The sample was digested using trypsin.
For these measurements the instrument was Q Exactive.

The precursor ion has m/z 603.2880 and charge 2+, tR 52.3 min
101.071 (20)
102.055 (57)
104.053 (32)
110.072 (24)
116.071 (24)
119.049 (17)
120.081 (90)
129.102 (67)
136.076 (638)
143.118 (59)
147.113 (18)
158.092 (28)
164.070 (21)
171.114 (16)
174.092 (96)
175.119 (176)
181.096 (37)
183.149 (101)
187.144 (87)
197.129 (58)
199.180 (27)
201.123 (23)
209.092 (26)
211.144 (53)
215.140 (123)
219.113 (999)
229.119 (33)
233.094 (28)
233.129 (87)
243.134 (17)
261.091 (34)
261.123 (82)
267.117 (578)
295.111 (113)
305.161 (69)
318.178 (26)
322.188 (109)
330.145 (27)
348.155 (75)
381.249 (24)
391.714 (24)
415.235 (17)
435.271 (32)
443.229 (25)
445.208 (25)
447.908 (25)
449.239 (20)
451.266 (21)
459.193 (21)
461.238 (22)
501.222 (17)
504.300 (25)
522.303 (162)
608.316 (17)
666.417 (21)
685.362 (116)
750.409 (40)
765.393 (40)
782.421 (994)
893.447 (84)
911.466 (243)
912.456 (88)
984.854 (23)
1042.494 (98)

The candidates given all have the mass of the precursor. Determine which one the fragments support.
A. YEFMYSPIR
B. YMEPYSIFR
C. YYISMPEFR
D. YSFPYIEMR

Final answer: B, YMEPYSIFR. Series b and y, matched ions: 3 for A, 10 for B, 3 for C and 2 for D.

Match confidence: high, 99%
Annotated peaks: y1 (175.119), y2 (322.188), y3 (435.271), y4 (522.303), y5 (685.362), y6 (782.421), y6^2+ (391.714), y7 (911.466), y8 (1042.494), b2 (295.111), y1-17 (158.092), y2-17 (305.161), y6-17 (765.393), y7-18 (893.447), a2 (267.117), internal SI (201.123), internal ME-28 (233.094), internal PY-28 (233.129), internal ME (261.091), internal PY (261.123), internal PYS-18 (330.145), internal PYS (348.155), internal PYSI (461.238), imm. E (102.055), imm. M (104.053), imm. F (120.081), imm. Y (136.076)